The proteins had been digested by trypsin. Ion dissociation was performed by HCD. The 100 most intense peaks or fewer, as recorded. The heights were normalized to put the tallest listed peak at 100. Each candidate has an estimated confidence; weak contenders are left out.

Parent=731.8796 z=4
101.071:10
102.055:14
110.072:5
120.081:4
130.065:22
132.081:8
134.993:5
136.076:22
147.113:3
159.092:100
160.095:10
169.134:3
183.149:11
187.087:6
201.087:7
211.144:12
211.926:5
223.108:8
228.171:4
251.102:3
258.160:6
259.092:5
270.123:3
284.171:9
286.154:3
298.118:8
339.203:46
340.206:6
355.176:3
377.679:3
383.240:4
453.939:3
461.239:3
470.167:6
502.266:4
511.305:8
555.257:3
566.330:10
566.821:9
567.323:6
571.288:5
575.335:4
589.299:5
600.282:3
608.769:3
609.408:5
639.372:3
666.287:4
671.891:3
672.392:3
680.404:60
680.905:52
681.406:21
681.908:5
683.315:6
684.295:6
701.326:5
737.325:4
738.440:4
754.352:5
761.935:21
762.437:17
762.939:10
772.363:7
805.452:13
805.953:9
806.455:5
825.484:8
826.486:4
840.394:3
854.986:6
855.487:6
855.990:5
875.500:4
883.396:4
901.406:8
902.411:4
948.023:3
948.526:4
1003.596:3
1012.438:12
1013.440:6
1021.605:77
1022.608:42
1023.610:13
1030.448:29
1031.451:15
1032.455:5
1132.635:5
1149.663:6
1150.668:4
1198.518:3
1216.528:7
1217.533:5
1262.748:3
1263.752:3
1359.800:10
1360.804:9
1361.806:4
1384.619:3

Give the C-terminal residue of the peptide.
K = lysine.

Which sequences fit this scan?
- QWGDLTAEEWVSYPLQPVTDLLVHK, secure

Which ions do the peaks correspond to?
- y1 +K, 147.113
- y2 +H, 284.171
- y3 +V, 383.240
- y5 +LL, 609.408
- y7 +TD, 825.484
- y9 +PV, 1021.605
- y9++, 511.305
- y10 +Q, 1149.663
- y10++, 575.335
- y11 +L, 1262.748
- y12 +P, 1359.800
- y12++, 680.404
- y12+++, 453.939
- y13++ +Y, 761.935
- y14++ +S, 805.452
- y15++ +V, 854.986
- y16++ +W, 948.023
- b5, 600.282
- b6 +T, 701.326
- b7 +A, 772.363
- b8 +E, 901.406
- b9 +E, 1030.448
- b10 +W, 1216.528
- y9-H2O, 1003.596
- y10-NH3, 1132.635
- y10-H2O++, 566.330
- y10-NH3++, 566.821
- y12-NH3++, 671.891
- b2-NH3, 298.118
- b4-NH3, 470.167
- b6-H2O, 683.315
- b6-NH3, 684.295
- b7-H2O, 754.352
- b8-H2O, 883.396
- b9-H2O, 1012.438
- b10-H2O, 1198.518
- b12-H2O, 1384.619
- a1, 101.071
- int. PL-CO, 183.149
- int. AE, 201.087
- int. PL, 211.144
- int. SY-CO, 223.108
- int. SY, 251.102
- int. WV-CO, 258.160
- int. EE, 259.092
- int. WV, 286.154
- int. PLQ, 339.203
- int. SYPL, 461.239
- int. YPLQ, 502.266
- int. PVTDLL, 639.372
- immonium E, 102.055
- immonium H, 110.072
- immonium Y, 136.076
- immonium W, 159.092
- immonium W isotope, 160.095
- int. PLQ isotope, 340.206
- y10-NH3++ isotope, 567.323
- y12-NH3++ isotope, 672.392
- y12++ isotope, 680.905
- y12++ 2nd isotope, 681.406
- y12++ 3rd isotope, 681.908
- y13++ isotope, 762.437
- y13++ 2nd isotope, 762.939
- y14++ isotope, 805.953
- y14++ 2nd isotope, 806.455
- y7 isotope, 826.486
- y15++ isotope, 855.487
- y15++ 2nd isotope, 855.990
- b8 isotope, 902.411
- y16++ isotope, 948.526
- b9-H2O isotope, 1013.440
- y9 isotope, 1022.608
- y9 2nd isotope, 1023.610
- b9 isotope, 1031.451
- b9 2nd isotope, 1032.455
- y10 isotope, 1150.668
- b10 isotope, 1217.533
- y11 isotope, 1263.752
- y12 isotope, 1360.804
- y12 2nd isotope, 1361.806

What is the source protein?
Zinc finger protein 436 (ZNF436, Q9C0F3), residues 105 to 129.

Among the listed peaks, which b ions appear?
b5, b6, b7, b8, b9 and b10.